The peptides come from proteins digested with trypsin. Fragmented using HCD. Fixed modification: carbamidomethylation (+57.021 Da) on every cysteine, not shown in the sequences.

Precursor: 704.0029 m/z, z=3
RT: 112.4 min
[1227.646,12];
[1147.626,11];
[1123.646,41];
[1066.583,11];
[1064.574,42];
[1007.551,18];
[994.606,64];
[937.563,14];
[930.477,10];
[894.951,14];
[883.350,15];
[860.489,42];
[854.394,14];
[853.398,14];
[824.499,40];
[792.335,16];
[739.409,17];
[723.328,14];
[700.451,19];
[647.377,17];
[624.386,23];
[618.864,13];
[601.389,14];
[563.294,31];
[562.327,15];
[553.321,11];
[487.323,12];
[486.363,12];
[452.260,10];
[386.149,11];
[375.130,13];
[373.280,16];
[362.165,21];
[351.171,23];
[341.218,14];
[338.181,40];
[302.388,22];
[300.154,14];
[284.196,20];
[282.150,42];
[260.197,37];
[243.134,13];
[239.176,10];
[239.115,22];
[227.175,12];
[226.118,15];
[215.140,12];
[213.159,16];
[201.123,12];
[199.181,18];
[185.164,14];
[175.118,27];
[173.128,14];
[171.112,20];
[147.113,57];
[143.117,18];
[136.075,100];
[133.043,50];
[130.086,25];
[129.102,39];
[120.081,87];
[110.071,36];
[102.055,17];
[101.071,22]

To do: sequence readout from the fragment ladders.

Precursor m/z 704.0029, charge 3+, neutral mass 2108.987 Da.

y ladder, read from the C-terminal end, beginning with water plus a proton (19.018):
y1 147.113: +128.095 = K
y2 260.197: +113.084 = L/I
y3 373.280: +113.083 = L/I
y4 486.363: +113.083 = L/I
y5 601.389: +115.026 = D
y6 700.451: +99.062 = V
y7 860.489: +160.038 = C(+57.02)
y8 1007.551: +147.062 = F
y9 1064.574: +57.023 = G
y10 1227.646: +163.072 = Y
Subtract the last y ion from the whole peptide (MH+): 882.35 = a gap, not read here

In the b series, reading runs from the N-terminus and begins at a proton (1.007):
b2 239.115: +238.108 = a gap that may be H + T (this step gives no order)
b3 338.181: +99.066 = V
b5 563.294: +225.113 = a gap that may be P + Q (this step gives no order)
b6 723.328: +160.034 = C(+57.02)
b7 883.350: +160.022 = C(+57.02)

These singly charged ions give only part of the sequence: [238.108]V[225.113]CCYGFCVDLLLK. L = Leu or Ile.

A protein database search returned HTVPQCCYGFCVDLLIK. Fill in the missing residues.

The gap of 238.108 is HT, calculated 238.107.
The gap of 225.113 is PQ, calculated 225.111.
Total: 2108.985 Da calculated, 2108.987 Da from the precursor.

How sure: confident
Fragment ions: [(101.071, "Imm-Q"), (110.071, "Imm-H"), (120.081, "Imm-F"), (129.102, "y1-H2O"), (130.086, "y1-NH3"), (133.043, "Imm-C(cam)"), (136.075, "Imm-Y"), (147.113, "y1"), (173.128, "int(TV-CO)"), (199.181, "int(LL-CO)"), (201.123, "int(TV)"), (226.118, "int(PQ)"), (227.175, "int(LL)"), (239.115, "b2"), (260.197, "y2"), (282.150, "b5++"), (338.181, "b3"), (362.165, "b6++"), (373.280, "y3"), (375.130, "int(CVD)"), (386.149, "int(PQC)"), (486.363, "y4"), (563.294, "b5"), (601.389, "y5"), (700.451, "y6"), (723.328, "b6"), (860.489, "y7"), (883.350, "b7"), (1007.551, "y8"), (1064.574, "y9"), (1227.646, "y10")]
Further peaks fit a co-eluting peptide: LGIEGLSLHNILK, 2+, precursor 703.92. Ions: b2 171.112, b3 284.196, y4 487.323, y5 624.386, y7 824.499, y9 994.606, y10 1123.646